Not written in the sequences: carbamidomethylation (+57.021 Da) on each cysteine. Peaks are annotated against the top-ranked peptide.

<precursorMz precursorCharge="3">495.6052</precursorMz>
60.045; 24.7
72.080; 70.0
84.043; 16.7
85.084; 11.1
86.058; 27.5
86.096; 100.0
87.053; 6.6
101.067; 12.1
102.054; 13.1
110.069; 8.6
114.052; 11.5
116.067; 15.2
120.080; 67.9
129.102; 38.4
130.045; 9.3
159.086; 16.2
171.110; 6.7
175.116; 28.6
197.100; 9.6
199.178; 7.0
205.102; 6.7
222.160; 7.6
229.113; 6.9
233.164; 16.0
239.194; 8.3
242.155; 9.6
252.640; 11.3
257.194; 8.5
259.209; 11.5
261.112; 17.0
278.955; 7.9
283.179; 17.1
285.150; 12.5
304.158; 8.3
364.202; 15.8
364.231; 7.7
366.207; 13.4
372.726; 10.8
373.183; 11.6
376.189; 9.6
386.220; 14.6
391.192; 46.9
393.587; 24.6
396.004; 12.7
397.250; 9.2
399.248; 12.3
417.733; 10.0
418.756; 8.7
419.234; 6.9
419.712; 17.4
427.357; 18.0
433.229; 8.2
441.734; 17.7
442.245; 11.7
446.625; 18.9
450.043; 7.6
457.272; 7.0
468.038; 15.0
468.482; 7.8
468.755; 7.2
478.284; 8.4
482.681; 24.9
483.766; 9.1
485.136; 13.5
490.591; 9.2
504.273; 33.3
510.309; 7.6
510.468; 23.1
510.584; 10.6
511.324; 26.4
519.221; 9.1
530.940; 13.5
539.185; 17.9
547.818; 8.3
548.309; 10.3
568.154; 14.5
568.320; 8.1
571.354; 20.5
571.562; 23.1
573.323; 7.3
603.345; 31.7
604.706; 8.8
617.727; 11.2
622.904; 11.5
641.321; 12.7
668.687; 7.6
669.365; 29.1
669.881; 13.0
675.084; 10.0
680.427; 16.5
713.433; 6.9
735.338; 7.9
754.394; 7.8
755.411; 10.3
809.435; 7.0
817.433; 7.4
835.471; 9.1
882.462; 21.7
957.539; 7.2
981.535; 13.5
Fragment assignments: 60.045: imm. S, 72.080: imm. V, 84.043: imm. E-H2O, 86.096: imm. L/I, 102.054: imm. E, 110.069: imm. H, 120.080: imm. F, 175.116: y1, 252.640: y4²⁺, 304.158: y2, 364.231: internal HLL, 366.207: y6²⁺, 373.183: y3-H2O, 391.192: y3, 433.229: b7-NH3²⁺, 441.734: b7²⁺, 504.273: y4, 547.818: b9²⁺, 603.345: y5, 641.321: b5, 669.365: y11²⁺, 754.394: b6, 882.462: b7, 981.535: b8
Ranked matches:
  FGWHLLQVLSER (99%)
Modified residues: none
Calculated monoisotopic mass: 1483.7936 Da
Share of listed intensity explained: 40%

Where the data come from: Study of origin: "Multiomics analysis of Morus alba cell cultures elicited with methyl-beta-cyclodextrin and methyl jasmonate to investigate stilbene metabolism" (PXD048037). The sample under study is from Morus alba. Conditions of this sample: material: suspension culture cells; extract: total protein, phenol extraction, tryptic digest; time: 24 h. The peptides come from proteins digested with trypsin. Which instrument and fragmentation? 6550 iFunnel Q-TOF LC/MS and CID.